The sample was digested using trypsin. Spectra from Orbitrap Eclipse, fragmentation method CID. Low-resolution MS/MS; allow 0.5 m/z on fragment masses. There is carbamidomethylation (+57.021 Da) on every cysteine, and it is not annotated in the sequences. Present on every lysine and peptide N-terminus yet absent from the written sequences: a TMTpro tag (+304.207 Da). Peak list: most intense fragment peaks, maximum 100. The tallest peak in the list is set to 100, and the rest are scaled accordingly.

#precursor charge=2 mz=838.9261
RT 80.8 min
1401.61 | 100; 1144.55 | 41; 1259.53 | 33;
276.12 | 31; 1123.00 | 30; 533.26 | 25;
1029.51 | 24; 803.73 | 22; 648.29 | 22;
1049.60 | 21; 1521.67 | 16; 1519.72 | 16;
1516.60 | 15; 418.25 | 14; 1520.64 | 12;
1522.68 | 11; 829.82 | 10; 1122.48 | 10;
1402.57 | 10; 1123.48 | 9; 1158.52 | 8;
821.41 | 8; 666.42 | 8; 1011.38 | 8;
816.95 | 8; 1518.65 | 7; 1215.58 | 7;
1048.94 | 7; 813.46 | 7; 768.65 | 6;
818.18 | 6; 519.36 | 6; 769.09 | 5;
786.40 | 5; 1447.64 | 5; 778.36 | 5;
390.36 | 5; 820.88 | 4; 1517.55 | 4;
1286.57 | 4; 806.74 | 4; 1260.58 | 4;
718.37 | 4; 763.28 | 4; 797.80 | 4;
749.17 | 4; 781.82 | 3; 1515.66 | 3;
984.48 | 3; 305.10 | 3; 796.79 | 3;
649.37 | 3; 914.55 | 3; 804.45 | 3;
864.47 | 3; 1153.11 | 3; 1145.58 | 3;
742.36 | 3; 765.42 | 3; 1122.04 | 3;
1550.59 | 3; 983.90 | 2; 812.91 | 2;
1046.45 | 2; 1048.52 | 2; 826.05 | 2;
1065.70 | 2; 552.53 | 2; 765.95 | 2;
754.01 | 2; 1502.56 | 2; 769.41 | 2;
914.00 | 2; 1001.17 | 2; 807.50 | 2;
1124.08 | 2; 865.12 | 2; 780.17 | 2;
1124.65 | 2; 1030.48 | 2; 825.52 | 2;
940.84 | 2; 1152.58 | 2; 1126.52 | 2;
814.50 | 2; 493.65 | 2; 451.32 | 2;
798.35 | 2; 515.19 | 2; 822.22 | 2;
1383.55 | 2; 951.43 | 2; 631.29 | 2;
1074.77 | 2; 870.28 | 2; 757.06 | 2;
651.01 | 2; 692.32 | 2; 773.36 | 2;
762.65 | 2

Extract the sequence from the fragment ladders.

Precursor (2+) at m/z 838.9261: neutral mass 1675.838 Da.

In the y series, reading runs from the C-terminus and begins at water plus a proton (19.018):
y2 276.12: +257.10 = a gap (could be A + W, or C(+57.02) + P, or E + Q, or R + T, in either order)
y? 533.26: +257.14 = a gap (could be A + W, or C(+57.02) + P, or E + Q, or R + T, in either order)
y? 648.29: +115.03 = D
y? 763.28: +114.99 = D
y? 864.47: +101.19 = T
y? 1011.38: +146.91 = F
y? 1158.52: +147.14 = F
y? 1259.53: +101.01 = T
From the last y ion to the intact peptide (MH+): 417.31 = L/I with the terminal +304.21

Start at 1.007 (a proton) and follow the b series from the N-terminus:
b1 418.25: +417.24 = L/I with the terminal +304.21
b2 519.36: +101.11 = T
b3 666.42: +147.06 = F
b4 813.46: +147.04 = F
b5 914.55: +101.09 = T
b6 1029.51: +114.96 = D
b7 1144.55: +115.04 = D
b8 1215.58: +71.03 = A
b9 1286.57: +70.99 = A
b10 1401.61: +115.04 = D
b11 1502.56: +100.95 = T
Interval from the last b ion to the full peptide (MH+ less H2O): 156.27 = R

The peptide assignment is ITFFTDDAADTR, for which the calculated mass is 1675.838 Da. The ladders do not distinguish L from I.

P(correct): 0.99
Identified fragments:
  276.12 y2
  390.36 a1
  418.25 b1
  519.36 b2
  533.26 y5
  648.29 y6
  666.42 b3
  763.28 y7
  813.46 b4
  814.50 b4 13C
  829.82 precursor-H2O++
  864.47 y8
  914.55 b5
  1011.38 y9
  1029.51 b6
  1030.48 b6 13C
  1126.52 b7-H2O
  1144.55 b7
  1145.58 b7 13C
  1158.52 y10
  1215.58 b8
  1259.53 y11
  1260.58 y11 13C
  1286.57 b9
  1401.61 b10
  1402.57 b10 13C
  1502.56 b11